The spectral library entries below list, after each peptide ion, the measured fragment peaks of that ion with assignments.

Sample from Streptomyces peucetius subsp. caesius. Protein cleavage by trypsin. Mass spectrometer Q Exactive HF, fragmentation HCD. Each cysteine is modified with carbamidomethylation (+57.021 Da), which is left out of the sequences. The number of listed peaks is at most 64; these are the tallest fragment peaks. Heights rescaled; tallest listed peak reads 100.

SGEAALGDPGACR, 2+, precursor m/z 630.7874
89.071:5
101.072:3 <int(GA-CO)>
102.055:7 <immonium E>
110.072:3
115.087:2 <int(AA-CO)>
129.067:4 <int(GA)>
129.102:7
130.050:3
143.082:3 <int(AA)>
145.061:10 <b2>
155.082:4 <int(PG)>
158.092:2 <y1-NH3>
172.108:2
175.119:14 <y1>
183.077:8 <int(EA-H2O)>
187.072:5 <int(GE)>
200.104:14
201.087:10 <int(EA)>
201.124:2
213.088:2 <int(DP)>
216.098:2
226.119:3 <int(PGA)>
228.134:2
231.097:2
256.093:5 <b3-H2O>
258.108:6 <int(GEA)>
271.140:2
272.125:2 <int(EAA)>
274.103:15 <b3>
286.149:2
300.120:6
301.519:4
327.131:6 <b4-H2O>
345.141:7 <b4>
345.226:3
371.158:4
388.185:2 <a5>
398.167:7 <b5-H2O>
413.203:3
416.176:8 <b5>
481.780:2
484.240:3
511.252:2 <b6-H2O>
543.237:5 <y5-NH3>
560.160:3
560.262:100 <y5>
602.364:2
660.364:3
675.286:3 <y6>
731.405:6
732.305:13 <y7>
773.452:4
830.471:5
845.393:12 <y8>
846.410:6
874.501:5
916.427:7 <y9>
959.513:3
987.467:4 <y10>
989.521:4
990.540:2
1016.502:2
1018.479:3
1060.567:10
Estimated confidence: 99%

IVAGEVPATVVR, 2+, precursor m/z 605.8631
84.045:6 <immonium E-H2O>
84.081:7
86.097:74 <immonium L/I>
87.024:4
90.919:4
101.072:5 <int(AG-CO)>
102.055:6 <immonium E>
110.071:18
129.066:9 <int(AG)>
129.103:7
130.086:6
141.103:4
147.113:10
157.060:4
157.134:9
175.119:10 <y1>
183.112:4 <int(TV-H2O)>
185.165:100 <a2>
192.076:4
199.107:6
201.123:11 <int(TV)>
209.102:6
213.138:4
213.160:48 <b2>
224.128:21
227.103:5
229.118:11 <int(EV)>
256.873:5
258.109:17 <int(AGE)>
284.197:6 <b3>
301.488:5
301.523:9
357.177:8 <int(VAGE)>
369.216:6 <int(VPAT)>
371.189:5
457.232:11
470.257:5 <b5>
513.281:5
534.268:8
623.315:5
642.393:79 <y6>
652.372:7
663.308:6
697.362:21
741.464:25 <y7>
776.393:13
780.434:14
865.537:5
870.505:6 <y8>
893.520:6
923.452:13
927.527:24 <y9>
998.562:84 <y10>
1011.245:5
Estimated confidence: 99%